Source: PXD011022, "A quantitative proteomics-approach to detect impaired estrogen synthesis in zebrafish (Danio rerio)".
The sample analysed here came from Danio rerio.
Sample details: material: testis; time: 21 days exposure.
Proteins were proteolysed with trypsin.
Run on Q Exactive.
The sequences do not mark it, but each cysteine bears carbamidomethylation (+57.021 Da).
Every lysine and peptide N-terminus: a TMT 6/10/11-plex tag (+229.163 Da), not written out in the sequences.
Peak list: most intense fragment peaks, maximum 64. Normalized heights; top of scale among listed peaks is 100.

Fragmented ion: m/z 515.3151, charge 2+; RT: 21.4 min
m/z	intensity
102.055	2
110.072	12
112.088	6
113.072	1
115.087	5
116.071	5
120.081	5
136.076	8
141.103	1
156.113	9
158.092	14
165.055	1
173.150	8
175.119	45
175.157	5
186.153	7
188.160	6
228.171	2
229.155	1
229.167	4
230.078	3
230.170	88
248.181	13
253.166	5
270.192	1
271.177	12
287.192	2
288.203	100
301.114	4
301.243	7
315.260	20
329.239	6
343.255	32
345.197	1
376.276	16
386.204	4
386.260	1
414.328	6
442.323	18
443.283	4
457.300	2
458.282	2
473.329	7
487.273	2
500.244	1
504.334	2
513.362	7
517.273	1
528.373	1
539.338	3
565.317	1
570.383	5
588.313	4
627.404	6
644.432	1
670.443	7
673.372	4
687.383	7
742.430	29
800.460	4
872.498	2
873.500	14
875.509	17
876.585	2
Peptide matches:
- LVAGGDLR: confident
Modifications: only the fixed ones; Molecular formula: C42[13C]4H81N12[15N]O13; Theoretical neutral mass: 1028.6181 Da; Mass error: -2.4 ppm; Explained intensity: 66%; Backbone bonds with an ion: 7 of 7; Protein match: H1.0 linker histone (h1-0, Q6NYV3); Protein positions: 74-81; Organism: Danio rerio
Assignments:
mz,ion
288.203,y2
230.170,cleaved tag
175.119,y1
343.255,b1
742.430,b6
315.260,a1
442.323,b2
158.092,y1-NH3
271.177,y2-NH3
687.383,y7
513.362,b3
414.328,a2
112.088,imm(R-NH3)
627.404,b5
570.383,b4
588.313,y6
301.114,internal AGGD
386.204,y3-NH3
230.078,internal GGD
270.192,y2-H2O
517.273,y5
500.244,y5-NH3